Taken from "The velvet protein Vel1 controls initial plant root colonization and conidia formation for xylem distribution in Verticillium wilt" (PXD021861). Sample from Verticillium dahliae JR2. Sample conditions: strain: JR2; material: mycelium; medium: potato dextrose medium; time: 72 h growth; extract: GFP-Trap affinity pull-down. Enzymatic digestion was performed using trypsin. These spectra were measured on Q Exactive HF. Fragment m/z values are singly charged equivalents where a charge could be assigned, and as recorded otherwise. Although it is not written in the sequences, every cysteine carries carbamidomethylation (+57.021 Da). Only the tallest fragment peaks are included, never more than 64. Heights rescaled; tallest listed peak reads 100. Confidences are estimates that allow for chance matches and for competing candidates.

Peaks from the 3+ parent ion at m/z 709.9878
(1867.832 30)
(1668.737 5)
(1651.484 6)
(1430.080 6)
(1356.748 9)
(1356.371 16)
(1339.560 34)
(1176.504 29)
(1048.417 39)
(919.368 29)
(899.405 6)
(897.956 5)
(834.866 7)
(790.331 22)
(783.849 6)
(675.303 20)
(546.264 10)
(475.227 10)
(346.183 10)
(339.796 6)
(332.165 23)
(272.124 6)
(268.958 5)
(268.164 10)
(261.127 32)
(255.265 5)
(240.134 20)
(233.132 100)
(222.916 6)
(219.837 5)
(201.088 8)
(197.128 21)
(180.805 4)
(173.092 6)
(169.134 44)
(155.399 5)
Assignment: M(ox)LAEAEKYKEEDEAEGNR
Confidence: confident
PTMs: oxidation on M1; Calculated mass: 2126.9426 Da; Error: -0.5 ppm; Intensity explained: 72%; Bonds covered: 11 of 17; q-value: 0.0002; Order not fixed by the main ion series: M1-L2, E4-K7, G16-R18
Assignments:
233.132,a(2)
1048.417,y(9)
1339.560,y(11)
261.127,b(2)
1867.832,y(16)
1176.504,y(10)
919.368,y(8)
332.165,b(3)
790.331,y(7)
197.128,b(2)-64
675.303,y(6)
475.227,y(4)
546.264,y(5)
346.183,y(3)
268.164,b(3)-64
201.088,internal AE
173.092,internal AE-28
272.124,internal AEA